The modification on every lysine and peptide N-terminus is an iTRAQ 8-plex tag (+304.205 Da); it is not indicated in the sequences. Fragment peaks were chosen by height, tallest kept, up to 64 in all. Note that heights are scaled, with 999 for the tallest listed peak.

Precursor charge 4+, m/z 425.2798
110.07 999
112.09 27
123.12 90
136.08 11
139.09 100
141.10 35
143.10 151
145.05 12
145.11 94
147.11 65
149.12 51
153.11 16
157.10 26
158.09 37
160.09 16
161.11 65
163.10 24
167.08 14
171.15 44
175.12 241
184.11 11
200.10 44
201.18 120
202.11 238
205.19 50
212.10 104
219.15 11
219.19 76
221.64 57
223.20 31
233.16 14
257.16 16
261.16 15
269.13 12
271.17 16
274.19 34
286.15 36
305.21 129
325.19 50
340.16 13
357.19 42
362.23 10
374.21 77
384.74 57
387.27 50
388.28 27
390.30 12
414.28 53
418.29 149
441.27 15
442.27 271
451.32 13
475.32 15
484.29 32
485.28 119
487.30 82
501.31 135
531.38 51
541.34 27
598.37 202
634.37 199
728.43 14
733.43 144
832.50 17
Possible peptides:
#1 LLKHPNIVR [0.99]
Modifications: only the fixed ones | Calculated mass: 1697.0926 Da | Precursor mass error: -1.5 ppm | Matched intensity: 43% | Cleavages seen: 7 of 8 | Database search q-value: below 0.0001
Interpreted peaks:
175.12 → y1
274.19 → y2
387.27 → y3
501.31 → y4
598.37 → y5
418.29 → b1
531.38 → b2
158.09 → y1-NH3
257.16 → y2-NH3
484.29 → y4-NH3
390.30 → a1
325.19 → int. PNI
110.07 → immonium H
112.09 → immonium R-NH3
305.21 → intact tag
Further peaks fit a co-eluting peptide: HVVFIAQR, 3+, precursor 425.26. Ions: y3 374.21, y4 487.30, b2 541.34, y5 634.37, y6 733.43, y7 832.50

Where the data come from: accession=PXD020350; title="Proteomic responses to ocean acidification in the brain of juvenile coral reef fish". The sample is from Acanthochromis polyacanthus. The sample: material: whole brain; time: juvenile, 5 weeks old; extract: protein, tryptic peptides, SCX fractionated; mixed channels: control and elevated CO2 (short-term, long-term, inter-generational) for sensitive and tolerant parental phenotypes. The sample was digested using trypsin. Instrument for these spectra: Q Exactive HF.